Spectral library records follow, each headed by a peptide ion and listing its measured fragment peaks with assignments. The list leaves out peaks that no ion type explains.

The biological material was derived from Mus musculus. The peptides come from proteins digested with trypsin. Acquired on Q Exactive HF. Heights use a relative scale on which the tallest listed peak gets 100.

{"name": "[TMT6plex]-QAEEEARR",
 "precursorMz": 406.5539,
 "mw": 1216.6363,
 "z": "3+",
 "mz": [101.072, 102.056, 112.087, 157.109, 158.093, 175.119, 201.633, 230.170, 257.148, 266.153, 314.194, 330.234, 330.675, 358.229, 385.228, 401.271, 412.239, 429.266, 430.716, 486.233, 514.275, 530.314, 558.310, 643.316, 659.356, 687.355, 772.361, 816.396, 843.396, 860.425],
 "y": [4.1, 42.2, 28.4, 9.4, 22.6, 100.0, 34.8, 40.7, 4.5, 7.3, 6.3, 15.5, 12.4, 51.5, 16.8, 11.2, 4.2, 38.5, 7.6, 8.6, 13.0, 9.0, 25.3, 10.4, 5.8, 11.6, 5.2, 5.9, 8.4, 4.6],
 "ion": ["Q immonium", "E immonium", "R-NH3 immonium", "y(1)-H2O", "y(1)-NH3", "y(1)", "y(3)²⁺", "cleaved tag", "y(4)-H2O²⁺", "y(4)²⁺", "y(2)-NH3", "a(1)", "y(5)²⁺", "b(1)", "y(3)-NH3", "a(2)", "b(2)-NH3", "b(2)", "y(7)²⁺", "int EEAR", "y(4)-NH3", "a(3)", "b(3)", "y(5)-NH3", "a(4)", "b(4)", "y(6)-NH3", "b(5)", "y(7)-NH3", "y(7)"]}
P(correct): 99%

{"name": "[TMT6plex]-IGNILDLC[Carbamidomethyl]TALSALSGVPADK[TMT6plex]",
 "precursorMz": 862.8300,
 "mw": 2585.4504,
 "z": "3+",
 "mz": [133.043, 155.082, 157.134, 173.092, 183.113, 185.128, 201.124, 229.118, 230.171, 254.150, 272.161, 315.260, 330.201, 342.203, 376.276, 383.194, 400.278, 491.304, 514.322, 562.341, 599.411, 627.404, 641.385, 659.394, 740.489, 758.459, 815.484, 855.516, 902.518, 968.599, 1015.596, 1100.635, 1128.628, 1211.676, 1229.672, 1282.707, 1300.724],
 "y": [7.9, 2.9, 2.5, 1.9, 3.2, 1.9, 8.0, 17.7, 51.8, 7.5, 2.0, 1.8, 2.9, 2.1, 68.0, 2.1, 1.8, 11.9, 14.7, 10.1, 5.0, 42.6, 1.8, 100.0, 21.4, 7.2, 15.0, 95.4, 14.5, 33.2, 2.4, 1.8, 10.9, 1.9, 7.0, 2.5, 9.5],
 "ion": ["C(cam) immonium", "int TA-H2O", "int AL-CO", "int TA", "int LS-H2O", "int AL", "int LS", "int LD", "cleaved tag", "int GVP", "int ALS", "a(1)", "y(4)²⁺", "int ILD", "y(1)", "int VPAD", "b(2)", "y(2)", "b(3)", "y(3)", "a(4)", "b(4)", "y(4)-H2O", "y(4)", "b(5)", "y(5)", "y(6)", "b(6)", "y(7)", "b(7)", "y(8)", "a(8)", "b(8)", "b(9)-H2O", "b(9)", "b(10)-H2O", "b(10)"]}
P(correct): 99%

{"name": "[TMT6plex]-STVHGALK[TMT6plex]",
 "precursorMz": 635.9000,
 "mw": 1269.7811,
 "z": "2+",
 "mz": [110.072, 230.170, 266.125, 289.207, 317.202, 376.276, 377.743, 379.209, 390.255, 391.722, 400.239, 418.250, 489.324, 489.361, 499.308, 517.319, 560.398, 617.419, 626.382, 654.378, 711.400, 754.482, 782.438, 853.548, 895.523, 954.600],
 "y": [20.1, 100.0, 6.5, 8.0, 17.1, 37.2, 4.1, 4.8, 11.5, 3.4, 7.5, 40.2, 20.0, 15.6, 6.2, 30.2, 12.4, 48.2, 11.2, 16.7, 15.5, 27.7, 16.6, 5.3, 6.6, 2.5],
 "ion": ["H immonium", "cleaved tag", "int HGA", "a(1)", "b(1)", "y(1)", "y(5)²⁺", "int HGAL", "a(2)", "b(6)²⁺", "b(2)-H2O", "b(2)", "a(3)", "y(2)", "b(3)-H2O", "b(3)", "y(3)", "y(4)", "a(4)", "b(4)", "b(5)", "y(5)", "b(6)", "y(6)", "b(7)", "y(7)"]}
P(correct): 99%